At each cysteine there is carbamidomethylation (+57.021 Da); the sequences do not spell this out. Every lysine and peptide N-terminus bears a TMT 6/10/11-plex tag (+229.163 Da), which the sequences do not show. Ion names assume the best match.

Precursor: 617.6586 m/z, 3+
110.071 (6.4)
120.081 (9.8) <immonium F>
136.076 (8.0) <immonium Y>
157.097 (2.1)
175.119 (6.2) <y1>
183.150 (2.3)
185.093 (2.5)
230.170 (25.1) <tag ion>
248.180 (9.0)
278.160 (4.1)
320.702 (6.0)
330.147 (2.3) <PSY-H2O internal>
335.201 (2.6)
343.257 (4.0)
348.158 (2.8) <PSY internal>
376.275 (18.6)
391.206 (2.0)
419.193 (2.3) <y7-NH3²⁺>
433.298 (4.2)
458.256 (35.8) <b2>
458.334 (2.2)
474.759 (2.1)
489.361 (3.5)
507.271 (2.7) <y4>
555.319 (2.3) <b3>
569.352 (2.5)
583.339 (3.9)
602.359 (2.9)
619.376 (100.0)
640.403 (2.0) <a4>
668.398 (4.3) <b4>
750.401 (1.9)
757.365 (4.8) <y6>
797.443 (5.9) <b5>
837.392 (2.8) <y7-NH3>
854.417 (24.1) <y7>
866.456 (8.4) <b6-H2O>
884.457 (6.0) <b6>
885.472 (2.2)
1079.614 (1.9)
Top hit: NNPIESIPSYAFNR, probability 99%
Mods: only the fixed ones
Elemental formula: C80[13C]4H128N21[15N]O25
Theoretical neutral mass: 1849.9526 Da
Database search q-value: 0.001
Neutral mass: 1849.954 Da
Order taken from the database: N1-N2, S9-Y10, A11-N13

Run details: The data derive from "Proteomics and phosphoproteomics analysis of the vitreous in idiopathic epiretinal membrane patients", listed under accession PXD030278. Taxon: Homo sapiens. Experimental condition: material: vitreous humor. Enzyme: trypsin. The mass spectrometer used was Orbitrap Exploris 480, with HCD as the fragmentation method.